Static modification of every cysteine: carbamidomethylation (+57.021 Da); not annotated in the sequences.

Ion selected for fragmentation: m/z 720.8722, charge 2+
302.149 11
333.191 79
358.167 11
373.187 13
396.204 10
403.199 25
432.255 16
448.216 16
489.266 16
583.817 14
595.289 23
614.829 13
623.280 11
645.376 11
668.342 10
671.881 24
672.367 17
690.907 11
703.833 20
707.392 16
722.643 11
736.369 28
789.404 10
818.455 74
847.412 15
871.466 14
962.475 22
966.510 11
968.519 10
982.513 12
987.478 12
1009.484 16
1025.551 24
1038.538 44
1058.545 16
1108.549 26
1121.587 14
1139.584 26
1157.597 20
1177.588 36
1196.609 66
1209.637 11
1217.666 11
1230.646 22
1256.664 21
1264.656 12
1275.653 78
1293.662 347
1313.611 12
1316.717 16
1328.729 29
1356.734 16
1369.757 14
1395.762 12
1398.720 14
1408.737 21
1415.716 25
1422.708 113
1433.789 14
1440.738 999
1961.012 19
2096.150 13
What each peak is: y2+ = 333.191, y3+ = 432.255, y6+ = 818.455, y8+ = 1038.538, y9+ = 1139.584, y10+ = 1196.609, y11+ = 1293.662, b3+ = 302.149, b4+ = 403.199, b6+ = 623.280, b7+ = 736.369, b9+ = 1009.484, b10+ = 1108.549, y9-H2O+ = 1121.587, y11-H2O+ = 1275.653, a6+ = 595.289, precursor+ = 1440.738, int. CLV = 373.187
Sequence: FPGTGYLCLVWK
How sure: very high
PTMs: only the fixed ones
Molecular formula: C70H101N15O16S
Calculated mass: 1439.7271 Da
Precursor error: +1.9 ppm
Explained intensity: 70%
Backbone bonds with an ion: 8 of 11
Species: Mus musculus
Measured neutral mass: 1439.730 Da
Order taken from the database: G5-Y6, C8-L9, W11-K12

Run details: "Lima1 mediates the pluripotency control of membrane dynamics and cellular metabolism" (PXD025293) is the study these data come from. Sample from Mus musculus. The study examines the role of Lima1 in mouse embryos and pluripotent stem cells, including its control by the naive pluripotency circuit and its function in membrane blebbing and mitochondrial energetics. This proteomics dataset identifies potential Lima1 interactors by proximity-dependent biotinylation followed by enrichment of biotinylated peptides. Experimental condition: treatment: proximity-dependent biotinylation of Lima1 interactors; extract: anti-biotin antibody enrichment of biotinylated peptides. Peptides were generated by digestion with trypsin. Spectra from timsTOF Pro. Processing: isotope clusters collapsed and converted to charge 1; other peaks left as measured.